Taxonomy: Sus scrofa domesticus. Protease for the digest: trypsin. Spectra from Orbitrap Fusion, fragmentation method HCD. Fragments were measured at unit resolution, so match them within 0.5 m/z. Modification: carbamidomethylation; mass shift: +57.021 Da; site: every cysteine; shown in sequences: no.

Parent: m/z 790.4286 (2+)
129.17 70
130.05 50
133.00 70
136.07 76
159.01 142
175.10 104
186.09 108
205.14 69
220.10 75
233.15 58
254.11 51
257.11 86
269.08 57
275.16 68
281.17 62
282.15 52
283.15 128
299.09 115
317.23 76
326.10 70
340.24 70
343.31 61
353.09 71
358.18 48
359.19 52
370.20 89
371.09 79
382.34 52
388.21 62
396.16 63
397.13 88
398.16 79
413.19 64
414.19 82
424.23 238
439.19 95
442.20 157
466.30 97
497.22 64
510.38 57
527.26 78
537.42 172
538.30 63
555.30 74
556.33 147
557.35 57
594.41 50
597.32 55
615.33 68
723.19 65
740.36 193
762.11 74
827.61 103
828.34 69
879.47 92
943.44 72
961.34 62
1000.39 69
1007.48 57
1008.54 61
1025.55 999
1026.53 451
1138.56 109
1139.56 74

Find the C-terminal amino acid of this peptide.
Lysine, K.

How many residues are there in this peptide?
Length: 19 residues.

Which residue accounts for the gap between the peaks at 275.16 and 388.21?
The difference is 113.05, which corresponds to leucine or isoleucine (L/I), residue mass 113.08.

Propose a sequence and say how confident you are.
GGAAGGALPTSPSPALGAK, probability 99%

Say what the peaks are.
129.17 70 y1-H2O
130.05 50 ?
133.00 70 ?
136.07 76 ?
159.01 142 ?
175.10 104 ?
186.09 108 b3
205.14 69 ?
220.10 75 ?
233.15 58 ?
254.11 51 ?
257.11 86 b4
269.08 57 ?
275.16 68 y3
281.17 62 ?
282.15 52 ?
283.15 128 ?
299.09 115 ?
317.23 76 ?
326.10 70 ?
340.24 70 ?
343.31 61 ?
353.09 71 b6-H2O
358.18 48 ?
359.19 52 ?
370.20 89 y4-H2O
371.09 79 ?
382.34 52 ?
388.21 62 y4
396.16 63 ?
397.13 88 ?
398.16 79 ?
413.19 64 ?
414.19 82 a7 or y9²⁺
424.23 238 b7-H2O
439.19 95 ?
442.20 157 b7
466.30 97 ?
497.22 64 ?
510.38 57 ?
527.26 78 a8
537.42 172 ?
538.30 63 ?
555.30 74 b8
556.33 147 y6
557.35 57 y6 isotope
594.41 50 ?
597.32 55 ?
615.33 68 ?
723.19 65 ?
740.36 193 y8
762.11 74 ?
827.61 103 y9
828.34 69 ?
879.47 92 ?
943.44 72 ?
961.34 62 ?
1000.39 69 ?
1007.48 57 ?
1008.54 61 y11-NH3
1025.55 999 y11
1026.53 451 y11 isotope
1138.56 109 y12
1139.56 74 y12 isotope

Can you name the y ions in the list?
y3, y4, y6, y8, y9, y11 and y12.

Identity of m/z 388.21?
Identity of m/z 388.21: y4 - the last 4 residues (LGAK), charge 1+.

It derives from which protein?
Phosphoinositide phospholipase C (PLCL2, A0A8D1JR30), residues 7 to 25.